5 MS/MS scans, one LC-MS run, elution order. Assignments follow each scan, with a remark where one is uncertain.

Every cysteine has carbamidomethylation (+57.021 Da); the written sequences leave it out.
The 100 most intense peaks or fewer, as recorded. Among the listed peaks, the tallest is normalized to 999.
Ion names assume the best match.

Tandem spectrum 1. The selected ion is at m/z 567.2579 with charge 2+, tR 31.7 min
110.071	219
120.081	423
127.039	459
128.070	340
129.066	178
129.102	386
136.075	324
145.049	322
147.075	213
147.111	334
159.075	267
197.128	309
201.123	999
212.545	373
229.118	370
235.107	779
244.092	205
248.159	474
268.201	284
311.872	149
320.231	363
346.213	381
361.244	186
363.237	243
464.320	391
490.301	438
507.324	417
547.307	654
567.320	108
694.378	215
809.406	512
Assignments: nothing assigned
Suggested sequence: no confident match

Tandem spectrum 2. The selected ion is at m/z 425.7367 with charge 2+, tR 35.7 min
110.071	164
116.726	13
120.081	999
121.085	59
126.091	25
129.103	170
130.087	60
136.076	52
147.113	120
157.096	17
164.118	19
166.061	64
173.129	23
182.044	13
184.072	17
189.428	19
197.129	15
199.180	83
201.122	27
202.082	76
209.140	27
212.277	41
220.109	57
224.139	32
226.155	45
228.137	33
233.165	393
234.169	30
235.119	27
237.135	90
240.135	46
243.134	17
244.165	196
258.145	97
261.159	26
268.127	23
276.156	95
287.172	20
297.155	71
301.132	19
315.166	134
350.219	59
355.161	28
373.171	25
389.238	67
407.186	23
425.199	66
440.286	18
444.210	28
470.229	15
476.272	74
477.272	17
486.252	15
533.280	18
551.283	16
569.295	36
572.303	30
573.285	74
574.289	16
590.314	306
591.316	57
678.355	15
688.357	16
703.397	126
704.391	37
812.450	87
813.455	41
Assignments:
m/z 120.081: imm(F)
m/z 233.165: a(2)
m/z 590.314: y(5)
m/z 129.103: y(1)-H2O
m/z 315.166: internal INS
m/z 703.397: y(6)
m/z 147.113: y(1)
m/z 258.145: y(2)-H2O
m/z 276.156: y(2)
m/z 202.082: internal NS
m/z 573.285: y(5)-NH3
m/z 476.272: y(4)
m/z 297.155: internal INS-H2O
m/z 389.238: y(3)
m/z 130.087: y(1)-NH3
m/z 121.085: imm(F)+i
m/z 591.316: y(5)+i
m/z 234.169: a(2)+i
m/z 572.303: y(5)-H2O
m/z 444.210: internal NSLE
m/z 201.122: internal SL
m/z 261.159: b(2)
m/z 173.129: internal SL-CO
m/z 184.072: internal NS-H2O
m/z 477.272: y(4)+i
m/z 243.134: internal LE
m/z 574.289: y(5)-NH3+i
Suggested sequence: FINSLEK
Confidence: 0.95
Mods: none

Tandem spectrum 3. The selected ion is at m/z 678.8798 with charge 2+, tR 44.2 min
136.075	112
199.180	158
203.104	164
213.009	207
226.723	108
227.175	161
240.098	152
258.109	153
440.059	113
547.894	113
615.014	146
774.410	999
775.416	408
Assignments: nothing assigned
Suggested sequence: unidentified

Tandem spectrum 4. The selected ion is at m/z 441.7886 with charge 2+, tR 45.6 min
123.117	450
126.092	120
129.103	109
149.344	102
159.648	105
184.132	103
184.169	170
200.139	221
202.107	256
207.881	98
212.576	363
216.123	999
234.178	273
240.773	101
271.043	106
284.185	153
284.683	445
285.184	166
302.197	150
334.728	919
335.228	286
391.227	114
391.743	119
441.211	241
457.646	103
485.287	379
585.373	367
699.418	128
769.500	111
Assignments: nothing assigned
Suggested sequence: unknown

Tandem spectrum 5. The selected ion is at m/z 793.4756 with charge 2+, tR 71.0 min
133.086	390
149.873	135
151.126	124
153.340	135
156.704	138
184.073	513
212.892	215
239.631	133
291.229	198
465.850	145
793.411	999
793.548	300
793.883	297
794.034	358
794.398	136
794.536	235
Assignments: nothing assigned
Suggested sequence: unidentified

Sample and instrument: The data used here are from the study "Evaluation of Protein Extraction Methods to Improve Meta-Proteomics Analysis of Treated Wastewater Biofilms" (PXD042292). Proteolysis was carried out with trypsin. Analysis was carried out on Q Exactive HF.